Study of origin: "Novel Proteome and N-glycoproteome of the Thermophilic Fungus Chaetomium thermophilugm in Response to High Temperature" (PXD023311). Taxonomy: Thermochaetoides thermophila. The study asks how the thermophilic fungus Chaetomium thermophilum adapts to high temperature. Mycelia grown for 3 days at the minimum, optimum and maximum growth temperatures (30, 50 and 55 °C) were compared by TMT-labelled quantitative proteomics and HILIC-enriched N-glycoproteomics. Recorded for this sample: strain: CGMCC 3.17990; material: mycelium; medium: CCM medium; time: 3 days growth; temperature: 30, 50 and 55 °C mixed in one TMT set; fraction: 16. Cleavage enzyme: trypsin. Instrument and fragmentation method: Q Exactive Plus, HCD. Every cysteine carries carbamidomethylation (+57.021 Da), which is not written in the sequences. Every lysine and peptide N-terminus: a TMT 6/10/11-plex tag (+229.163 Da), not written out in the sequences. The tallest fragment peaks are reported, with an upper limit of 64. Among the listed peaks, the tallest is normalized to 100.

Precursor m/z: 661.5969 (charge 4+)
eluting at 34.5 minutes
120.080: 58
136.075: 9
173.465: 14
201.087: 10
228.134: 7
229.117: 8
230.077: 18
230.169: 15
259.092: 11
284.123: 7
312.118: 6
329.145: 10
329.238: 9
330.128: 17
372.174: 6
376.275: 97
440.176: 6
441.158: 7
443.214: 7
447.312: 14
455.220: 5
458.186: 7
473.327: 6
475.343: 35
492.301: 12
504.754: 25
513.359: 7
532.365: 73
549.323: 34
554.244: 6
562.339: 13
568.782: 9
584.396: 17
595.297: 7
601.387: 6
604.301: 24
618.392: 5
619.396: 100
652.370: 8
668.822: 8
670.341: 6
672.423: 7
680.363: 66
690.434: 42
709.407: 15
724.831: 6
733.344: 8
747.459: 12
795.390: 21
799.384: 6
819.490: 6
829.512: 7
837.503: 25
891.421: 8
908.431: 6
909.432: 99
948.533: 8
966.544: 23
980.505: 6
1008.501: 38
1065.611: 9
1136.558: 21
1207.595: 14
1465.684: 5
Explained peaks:
y_1 +K: 376.275
y_2 +V: 475.343
y_3 +G: 532.365
y_4 +S: 619.396
y_5 +A: 690.434
y_6 +F: 837.503
y_7 +E: 966.544
y_8 +V: 1065.611
b_1 +V: 329.238
b_2 +Y: 492.301
b_3 +G: 549.323
b_4 +M: 680.363
b_5 +N(+0.98): 795.390
b_6 +N: 909.432
b_7 +V: 1008.501
b_8 +Q: 1136.558
b_9 +A: 1207.595
b_11 +EE: 1465.684
y_4-18: 601.387
y_5-18: 672.423
y_6-18: 819.490
y_7-18: 948.533
b_6-18: 891.421
a_4: 652.370
a_7: 980.505
int AE: 201.087
int VQ: 228.134
int VE: 229.117
int N(+0.98)N: 230.077
int EE: 259.092
int AEE-18: 312.118
int N(+0.98)NV: 329.145
int AEE: 330.128
int EEL: 372.174
int AEEL: 443.214
int QAEE: 458.186
F immonium: 120.080
Y immonium: 136.075
cleaved tag: 230.169
First choice: VYGMN(+0.98)NVQAEELVEFASGVK
Match probability: 0.95
PTMs: deamidation on N5 | Theoretical neutral mass: 2642.3667 Da | Error: -3.1 ppm | Backbone bonds with an ion: 18 of 19 | Species: Chaetomium thermophilum | Precursor neutral mass: 2642.358 Da